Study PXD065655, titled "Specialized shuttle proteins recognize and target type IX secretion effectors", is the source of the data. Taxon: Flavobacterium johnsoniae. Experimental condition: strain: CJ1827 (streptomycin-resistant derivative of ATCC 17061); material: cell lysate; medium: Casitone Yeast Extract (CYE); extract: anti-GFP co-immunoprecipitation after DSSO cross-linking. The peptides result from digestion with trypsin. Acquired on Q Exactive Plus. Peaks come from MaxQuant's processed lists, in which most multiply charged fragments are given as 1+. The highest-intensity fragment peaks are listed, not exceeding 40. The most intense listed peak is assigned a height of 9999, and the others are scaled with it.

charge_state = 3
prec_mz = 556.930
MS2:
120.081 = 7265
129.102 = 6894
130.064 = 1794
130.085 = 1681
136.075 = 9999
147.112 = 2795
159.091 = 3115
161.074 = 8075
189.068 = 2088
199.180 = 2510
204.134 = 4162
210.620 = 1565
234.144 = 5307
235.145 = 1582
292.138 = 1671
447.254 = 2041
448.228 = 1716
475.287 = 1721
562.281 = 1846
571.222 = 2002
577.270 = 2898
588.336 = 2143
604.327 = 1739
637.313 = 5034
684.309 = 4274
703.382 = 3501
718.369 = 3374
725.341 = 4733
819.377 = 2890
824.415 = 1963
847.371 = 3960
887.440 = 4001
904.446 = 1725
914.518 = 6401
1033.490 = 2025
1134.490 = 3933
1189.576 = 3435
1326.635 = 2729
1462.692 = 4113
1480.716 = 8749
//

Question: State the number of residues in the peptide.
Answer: It has 15 residues.

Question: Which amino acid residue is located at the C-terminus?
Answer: Lysine, i.e. K.

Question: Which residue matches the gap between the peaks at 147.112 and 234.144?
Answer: The interval measures 87.032 and matches serine (S), residue mass 87.032.

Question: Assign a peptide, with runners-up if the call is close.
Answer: GMPGHGVEWNEQISK - 99%

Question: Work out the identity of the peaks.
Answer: 147.112 y_1, 234.144 y_2, 475.287 y_4, 604.327 y_5, 718.369 y_6, 904.446 y_7, 1033.490 y_8, 1189.576 y_10, 1326.635 y_11, 1480.716 y_13, 189.068 b_2, 129.102 y_1-H2O, 130.085 y_1-NH3, 1462.692 y_13-H2O, 161.074 a_2, 292.138 internal PGH, 448.228 internal PGHGV, 577.270 internal PGHGVE, 159.091 Imm-W

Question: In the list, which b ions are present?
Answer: b2.

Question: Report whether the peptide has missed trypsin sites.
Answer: The peptide contains none.